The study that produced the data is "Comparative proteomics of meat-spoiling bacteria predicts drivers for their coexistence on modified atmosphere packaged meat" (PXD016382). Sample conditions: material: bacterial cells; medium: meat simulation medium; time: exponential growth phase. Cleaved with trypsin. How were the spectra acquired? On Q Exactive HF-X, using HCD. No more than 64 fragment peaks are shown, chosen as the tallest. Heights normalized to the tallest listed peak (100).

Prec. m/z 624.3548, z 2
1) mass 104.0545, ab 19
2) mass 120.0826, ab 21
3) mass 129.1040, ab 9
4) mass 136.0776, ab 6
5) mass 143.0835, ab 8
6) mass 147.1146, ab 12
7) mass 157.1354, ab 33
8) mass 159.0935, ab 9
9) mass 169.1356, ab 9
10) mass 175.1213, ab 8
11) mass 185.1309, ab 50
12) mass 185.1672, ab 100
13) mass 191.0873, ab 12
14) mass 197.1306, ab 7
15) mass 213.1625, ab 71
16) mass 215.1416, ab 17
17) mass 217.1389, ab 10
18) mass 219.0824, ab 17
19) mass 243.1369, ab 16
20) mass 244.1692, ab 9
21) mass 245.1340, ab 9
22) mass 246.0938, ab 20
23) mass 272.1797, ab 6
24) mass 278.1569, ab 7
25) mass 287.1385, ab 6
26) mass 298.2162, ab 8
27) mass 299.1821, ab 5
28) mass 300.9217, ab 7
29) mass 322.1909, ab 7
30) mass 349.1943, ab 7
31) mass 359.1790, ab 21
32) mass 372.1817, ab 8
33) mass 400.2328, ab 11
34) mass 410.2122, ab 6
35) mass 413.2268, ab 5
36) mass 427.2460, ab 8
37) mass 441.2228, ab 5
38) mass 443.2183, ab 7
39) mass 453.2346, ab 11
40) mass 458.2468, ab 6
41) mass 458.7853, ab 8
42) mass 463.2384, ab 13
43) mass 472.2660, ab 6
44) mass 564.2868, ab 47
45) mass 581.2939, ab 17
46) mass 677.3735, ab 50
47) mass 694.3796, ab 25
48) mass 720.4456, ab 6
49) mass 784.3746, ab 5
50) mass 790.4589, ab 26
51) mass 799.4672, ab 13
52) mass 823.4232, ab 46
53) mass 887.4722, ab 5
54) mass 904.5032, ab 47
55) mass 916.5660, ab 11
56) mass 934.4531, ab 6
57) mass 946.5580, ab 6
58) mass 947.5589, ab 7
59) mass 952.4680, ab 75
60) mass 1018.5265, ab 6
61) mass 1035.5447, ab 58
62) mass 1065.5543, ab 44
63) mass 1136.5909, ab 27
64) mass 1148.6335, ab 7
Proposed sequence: VLMNLITNAMK, secure
Error: +13.9 ppm; Bond coverage: 10 of 10; Measured neutral mass: 1246.695 Da
Assignments:
- y(1), 147.1146
- y(2), 278.1569
- y(3), 349.1943
- y(4), 463.2384
- y(5), 564.2868
- y(6), 677.3735
- y(7), 790.4589
- y(8), 904.5032
- y(9), 1035.5447
- y(10), 1148.6335
- b(2), 213.1625
- b(4), 458.2468
- y(1)-H2O, 129.1040
- y(8)-NH3, 887.4722
- y(9)-NH3, 1018.5265
- b(4)-NH3, 441.2228
- a(2), 185.1672
- internal IT-H2O, 197.1306
- internal IT, 215.1416
- internal LM-CO, 217.1389
- internal LM, 245.1340
- internal MN, 246.0938
- internal TNA, 287.1385
- internal LMN, 359.1790
- internal LMNL, 472.2660
- imm. M, 104.0545
Probable second peptide in the scan: IAIEELQMFR/2 at m/z 625.34, with y(1) 175.1213, b(2) 185.1309, b(3) 298.2162, y(2) 322.1909, y(3) 453.2346, y(4) 581.2939, y(5) 694.3796, y(6) 823.4232, y(7) 952.4680, y(8) 1065.5543, y(9) 1136.5909